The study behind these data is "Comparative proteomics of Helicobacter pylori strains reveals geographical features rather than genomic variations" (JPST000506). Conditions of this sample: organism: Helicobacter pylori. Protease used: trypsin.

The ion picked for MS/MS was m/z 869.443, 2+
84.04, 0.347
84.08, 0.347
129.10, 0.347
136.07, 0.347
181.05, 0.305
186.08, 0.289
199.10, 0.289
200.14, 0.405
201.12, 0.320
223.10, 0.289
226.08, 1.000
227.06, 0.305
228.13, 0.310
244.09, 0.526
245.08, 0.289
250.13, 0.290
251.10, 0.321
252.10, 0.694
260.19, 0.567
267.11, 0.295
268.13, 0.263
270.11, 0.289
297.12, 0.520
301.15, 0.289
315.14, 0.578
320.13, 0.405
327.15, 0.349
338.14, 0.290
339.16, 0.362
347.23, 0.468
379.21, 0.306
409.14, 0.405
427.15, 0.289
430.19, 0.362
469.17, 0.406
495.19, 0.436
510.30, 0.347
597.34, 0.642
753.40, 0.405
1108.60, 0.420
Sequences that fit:
1) ENAESVNLQGVSYSLK (99%)
PTMs: none
Theoretical neutral mass: 1736.8581 Da
Cleavages seen: 8 of 15
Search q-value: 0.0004
Neutral mass: 1736.871 Da
Identified fragments: 84.04 is imm. E-H2O, 84.08 is imm. K-NH3, 129.10 is y1-H2O, 226.08 is b2-H2O, 227.06 is b2-NH3, 244.09 is b2, 260.19 is y2, 297.12 is b3-H2O, 301.15 is internal-SVN, 315.14 is b3, 320.13 is internal-SYS-H2O, 338.14 is internal-SYS, 347.23 is y3, 427.15 is b4-NH3, 430.19 is internal-ESVN, 510.30 is y4, 597.34 is y5, 753.40 is y7, 1108.60 is y10